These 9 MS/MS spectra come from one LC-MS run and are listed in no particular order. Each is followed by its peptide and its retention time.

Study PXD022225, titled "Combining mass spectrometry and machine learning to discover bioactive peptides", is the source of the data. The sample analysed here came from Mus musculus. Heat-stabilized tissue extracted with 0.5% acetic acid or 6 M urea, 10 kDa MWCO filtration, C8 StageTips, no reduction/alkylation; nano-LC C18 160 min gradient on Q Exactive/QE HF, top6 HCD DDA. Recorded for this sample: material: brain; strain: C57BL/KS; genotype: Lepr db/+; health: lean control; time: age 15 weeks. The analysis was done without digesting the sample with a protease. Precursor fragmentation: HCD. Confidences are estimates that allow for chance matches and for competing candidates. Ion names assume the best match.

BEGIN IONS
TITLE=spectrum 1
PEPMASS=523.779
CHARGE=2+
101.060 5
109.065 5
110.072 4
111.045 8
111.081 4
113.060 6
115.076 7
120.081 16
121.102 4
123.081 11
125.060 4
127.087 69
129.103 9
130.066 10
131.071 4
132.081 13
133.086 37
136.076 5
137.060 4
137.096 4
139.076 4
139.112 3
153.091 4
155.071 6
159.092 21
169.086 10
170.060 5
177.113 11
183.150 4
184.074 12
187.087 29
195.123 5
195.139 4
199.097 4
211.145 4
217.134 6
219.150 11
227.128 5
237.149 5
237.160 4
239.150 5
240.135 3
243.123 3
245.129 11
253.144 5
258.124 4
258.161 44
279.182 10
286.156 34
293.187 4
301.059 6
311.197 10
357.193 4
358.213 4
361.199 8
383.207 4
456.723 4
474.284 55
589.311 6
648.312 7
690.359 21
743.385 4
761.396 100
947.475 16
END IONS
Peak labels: y3 474.284, y4 589.311, y5 690.359, y6 761.396, y7 947.475, b2 286.156, b3 357.193, y6-H2O 743.385, a2 258.161, int WA 258.124, imm. W 159.092
ID: VWATDWRL
Probability correct: 0.99
Elution time: 77.1 minutes

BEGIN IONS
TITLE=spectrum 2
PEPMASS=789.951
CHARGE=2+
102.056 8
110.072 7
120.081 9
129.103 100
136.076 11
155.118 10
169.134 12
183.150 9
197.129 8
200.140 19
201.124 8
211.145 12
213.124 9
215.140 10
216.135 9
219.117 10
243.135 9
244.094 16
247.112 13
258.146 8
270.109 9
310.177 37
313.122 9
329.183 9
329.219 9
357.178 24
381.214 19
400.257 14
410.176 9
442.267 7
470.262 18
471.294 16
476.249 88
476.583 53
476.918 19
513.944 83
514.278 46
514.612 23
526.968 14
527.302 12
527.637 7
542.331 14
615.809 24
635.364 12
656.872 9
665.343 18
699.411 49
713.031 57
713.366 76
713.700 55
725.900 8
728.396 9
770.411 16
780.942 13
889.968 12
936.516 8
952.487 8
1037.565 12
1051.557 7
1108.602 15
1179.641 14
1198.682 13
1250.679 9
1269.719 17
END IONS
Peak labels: y2 310.177, y3 381.214, y8 936.516, y9 1037.565, y10 1108.602, y11 1179.641, y12 1250.679, y14++ 725.900, b2 216.135, b3 329.219, b4 400.257, b5 471.294, b6 542.331, b12 1198.682, b13 1269.719, b13++ 635.364, b14++ 699.411, precursor-H2O++ 780.942, int ELAK 442.267, imm. E 102.056, imm. Y 136.076
ID: KSLAAATGKQELAKY
Probability correct: 0.99
Elution time: 25.8 minutes

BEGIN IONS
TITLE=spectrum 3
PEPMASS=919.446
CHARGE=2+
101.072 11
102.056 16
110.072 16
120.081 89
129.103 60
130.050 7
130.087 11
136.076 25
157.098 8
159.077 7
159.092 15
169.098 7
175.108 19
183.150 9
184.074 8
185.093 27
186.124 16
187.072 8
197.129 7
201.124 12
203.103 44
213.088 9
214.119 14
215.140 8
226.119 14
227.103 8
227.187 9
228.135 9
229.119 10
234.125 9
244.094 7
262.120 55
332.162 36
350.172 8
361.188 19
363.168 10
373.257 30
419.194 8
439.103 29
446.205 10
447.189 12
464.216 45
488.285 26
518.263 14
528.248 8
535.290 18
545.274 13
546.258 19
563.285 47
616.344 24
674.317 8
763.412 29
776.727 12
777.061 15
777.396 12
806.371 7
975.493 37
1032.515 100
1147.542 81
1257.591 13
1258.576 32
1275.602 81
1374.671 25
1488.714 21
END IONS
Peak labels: y3 373.257, y4 488.285, y5 616.344, y6 763.412, y8 975.493, y9 1032.515, y10 1147.542, y11 1275.602, y12 1374.671, y13 1488.714, b2 203.103, b3 350.172, b4 464.216, b5 563.285, b7 806.371, y11-H2O 1257.591, y11-NH3 1258.576, b2-H2O 185.093, b3-H2O 332.162, b4-H2O 446.205, b4-NH3 447.189, b5-H2O 545.274, b5-NH3 546.258, b6-NH3 674.317, a2 175.108, a5 535.290, int NV-CO 186.124, int PD 213.088, int NV 214.119, int VQ 228.135, int FN-CO 234.125, int QD 244.094, int FN 262.120, int FNV 361.188, int TFN 363.168, imm. Q 101.072, imm. F 120.081
ID: TTFNVQDGPDFQDRVV
Probability correct: 0.99
Elution time: 65.2 minutes

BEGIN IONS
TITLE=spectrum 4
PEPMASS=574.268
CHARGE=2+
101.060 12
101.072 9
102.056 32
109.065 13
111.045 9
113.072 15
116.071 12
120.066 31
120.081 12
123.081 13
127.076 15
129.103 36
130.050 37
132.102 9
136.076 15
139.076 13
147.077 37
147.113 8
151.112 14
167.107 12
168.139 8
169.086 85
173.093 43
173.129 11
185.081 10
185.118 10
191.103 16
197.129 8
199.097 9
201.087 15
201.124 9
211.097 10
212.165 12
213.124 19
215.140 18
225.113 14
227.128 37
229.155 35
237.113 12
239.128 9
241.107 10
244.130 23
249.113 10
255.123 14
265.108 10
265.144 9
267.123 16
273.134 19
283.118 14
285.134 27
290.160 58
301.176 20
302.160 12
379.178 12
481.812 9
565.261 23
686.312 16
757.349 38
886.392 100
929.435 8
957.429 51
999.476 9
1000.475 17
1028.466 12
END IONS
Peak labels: y1 120.066, y2 191.103, b1 130.050, b2 201.087, b6 686.312, b7 757.349, b7++ 379.178, b8 886.392, b9 957.429, b10 1028.466, y3-H2O 244.130, y9-H2O 929.435, y10-H2O 1000.475, a1 102.056, a2 173.093, precursor-H2O++ 565.261
ID: (+42.01)-SAEREAAEAAT
Probability correct: 0.99
Elution time: 28.5 minutes

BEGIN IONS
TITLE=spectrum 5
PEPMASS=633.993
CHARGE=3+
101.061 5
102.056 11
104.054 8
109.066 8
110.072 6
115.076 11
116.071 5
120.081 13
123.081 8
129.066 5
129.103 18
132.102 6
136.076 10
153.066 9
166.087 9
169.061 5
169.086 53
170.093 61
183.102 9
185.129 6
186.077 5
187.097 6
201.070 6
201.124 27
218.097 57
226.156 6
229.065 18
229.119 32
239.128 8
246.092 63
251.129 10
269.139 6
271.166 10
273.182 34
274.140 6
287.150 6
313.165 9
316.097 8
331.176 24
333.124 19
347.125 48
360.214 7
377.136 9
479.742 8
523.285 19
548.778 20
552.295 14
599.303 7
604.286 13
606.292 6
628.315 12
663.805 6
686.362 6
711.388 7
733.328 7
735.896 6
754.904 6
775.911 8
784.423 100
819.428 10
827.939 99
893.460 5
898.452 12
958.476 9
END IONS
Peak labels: y4 604.286, y5 733.328, y7 958.476, y7++ 479.742, y11++ 686.362, y12++ 735.896, y13++ 784.423, y13+++ 523.285, y14++ 827.939, y14+++ 552.295, y15++ 893.460, b2 246.092, b3 333.124, y1-H2O 129.066, y13-NH3++ 775.911, y14-NH3++ 819.428, b2-NH3 229.065, b3-NH3 316.097, a2 218.097, precursor-NH3+++ 628.315, int VT 201.124, int PK 226.156, imm. E 102.056, imm. M 104.054
ID: NMSPVGRVTPKEWRDQ
Probability correct: 0.99
Elution time: 36.6 minutes

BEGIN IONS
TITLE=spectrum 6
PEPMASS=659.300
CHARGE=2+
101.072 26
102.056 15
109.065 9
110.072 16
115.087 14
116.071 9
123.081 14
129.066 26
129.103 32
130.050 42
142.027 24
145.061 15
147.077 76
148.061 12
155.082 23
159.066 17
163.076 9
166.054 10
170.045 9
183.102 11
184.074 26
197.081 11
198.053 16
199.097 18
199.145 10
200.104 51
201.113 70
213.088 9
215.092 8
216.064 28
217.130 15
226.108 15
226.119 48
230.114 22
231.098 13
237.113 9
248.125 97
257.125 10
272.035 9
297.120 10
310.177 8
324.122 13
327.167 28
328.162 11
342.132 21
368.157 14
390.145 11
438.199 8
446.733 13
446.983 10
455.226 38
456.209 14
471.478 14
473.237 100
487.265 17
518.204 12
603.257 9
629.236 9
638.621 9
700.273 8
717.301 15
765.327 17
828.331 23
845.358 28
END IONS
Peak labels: y1 147.077, y2 248.125, y4 473.237, b2 129.066, b3 200.104, b4 328.162, b7 603.257, b8 717.301, b9 845.358, y1-NH3 130.050, y2-H2O 230.114, y2-NH3 231.098, y4-H2O 455.226, y4-NH3 456.209, b5-NH3 368.157, b8-NH3 700.273, b9-NH3 828.331, a2 101.072, int QP 226.119, int AQG 257.125, int PQT 327.167, int M(+15.99)NQ 390.145
ID: GAAQGAM(+15.99)NQPQTQ
Probability correct: 0.99
Elution time: 8.8 minutes

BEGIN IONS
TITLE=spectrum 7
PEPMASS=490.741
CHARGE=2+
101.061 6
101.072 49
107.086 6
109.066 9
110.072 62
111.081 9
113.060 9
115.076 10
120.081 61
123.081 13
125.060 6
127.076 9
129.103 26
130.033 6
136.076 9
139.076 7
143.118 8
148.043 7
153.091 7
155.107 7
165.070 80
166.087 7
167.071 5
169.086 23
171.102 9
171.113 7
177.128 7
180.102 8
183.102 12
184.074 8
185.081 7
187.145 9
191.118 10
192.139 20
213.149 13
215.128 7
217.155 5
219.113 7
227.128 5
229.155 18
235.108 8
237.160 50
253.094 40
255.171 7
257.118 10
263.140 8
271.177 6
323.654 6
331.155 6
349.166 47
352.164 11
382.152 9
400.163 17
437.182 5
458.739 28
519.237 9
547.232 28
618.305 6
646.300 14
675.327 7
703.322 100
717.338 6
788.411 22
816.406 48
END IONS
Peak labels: y1 165.070, b2 253.094, b3 400.163, b4 547.232, b5 646.300, b5++ 323.654, b6 703.322, b6++ 352.164, b7 816.406, y1-CH4SO 101.072, y3-CH4SO 271.177, b3-H2O 382.152, a4 519.237, a5 618.305, a6 675.327, a7 788.411, precursor-CH4SO++ 458.739, int GL-CO 143.118, int GL 171.113, imm. H 110.072, imm. F 120.081
ID: HDFFVGLM(+15.99)-(-0.98)
Probability correct: 0.99
Elution time: 60.7 minutes

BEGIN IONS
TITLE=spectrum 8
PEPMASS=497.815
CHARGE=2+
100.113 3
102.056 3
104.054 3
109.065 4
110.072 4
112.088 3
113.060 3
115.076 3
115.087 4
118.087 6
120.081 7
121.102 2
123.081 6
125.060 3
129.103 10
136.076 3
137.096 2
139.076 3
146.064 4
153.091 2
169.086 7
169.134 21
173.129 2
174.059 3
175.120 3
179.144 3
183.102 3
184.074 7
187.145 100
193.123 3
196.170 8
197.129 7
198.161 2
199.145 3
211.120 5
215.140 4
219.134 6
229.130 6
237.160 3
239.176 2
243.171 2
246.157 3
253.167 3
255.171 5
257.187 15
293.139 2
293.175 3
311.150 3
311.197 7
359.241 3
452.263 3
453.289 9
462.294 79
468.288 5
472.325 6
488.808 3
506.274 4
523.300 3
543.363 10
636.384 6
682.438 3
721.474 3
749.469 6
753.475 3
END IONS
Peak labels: y2 246.157, y3 359.241, y4 472.325, y5 543.363, b4 452.263, b5 523.300, b6 636.384, b7 749.469, b8++ 453.289, y2-NH3 229.130, y6-NH3 682.438, y7-NH3 753.475, b5-NH3 506.274, a2 197.129, a7 721.474, precursor-H2O++ 488.808, imm. R-NH3 112.088
ID: (-17.03)-QLARALLRA
Probability correct: 0.99
Elution time: 61.6 minutes

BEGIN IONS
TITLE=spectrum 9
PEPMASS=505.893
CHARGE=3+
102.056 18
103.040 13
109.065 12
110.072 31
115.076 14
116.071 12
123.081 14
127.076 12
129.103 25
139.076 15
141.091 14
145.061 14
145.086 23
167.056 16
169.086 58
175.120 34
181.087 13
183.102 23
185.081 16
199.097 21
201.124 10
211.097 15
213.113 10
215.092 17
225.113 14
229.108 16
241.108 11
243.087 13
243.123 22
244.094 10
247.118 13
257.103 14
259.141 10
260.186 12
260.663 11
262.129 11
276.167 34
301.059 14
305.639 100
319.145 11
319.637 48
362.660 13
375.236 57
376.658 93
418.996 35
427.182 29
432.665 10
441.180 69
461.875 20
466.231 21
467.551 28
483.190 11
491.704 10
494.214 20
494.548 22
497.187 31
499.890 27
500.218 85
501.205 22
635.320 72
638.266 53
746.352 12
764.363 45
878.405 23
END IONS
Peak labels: y1 175.120, y2 276.167, y3 375.236, y5 635.320, y6 764.363, y7 878.405, y11+++ 467.551, b4 501.205, b5 638.266, b5++ 319.637, b6++ 376.658, b7++ 441.180, y2-NH3 259.141, y6-H2O 746.352, b3-NH3++ 185.081, b7-NH3++ 432.665, b8-NH3++ 497.187, precursor-H2O+++ 499.890, precursor-NH3+++ 500.218, int VT 201.124, int NE 244.094, imm. E 102.056, imm. H 110.072
ID: DNRDHNEEMVTR
Probability correct: 0.90
Elution time: 10.6 minutes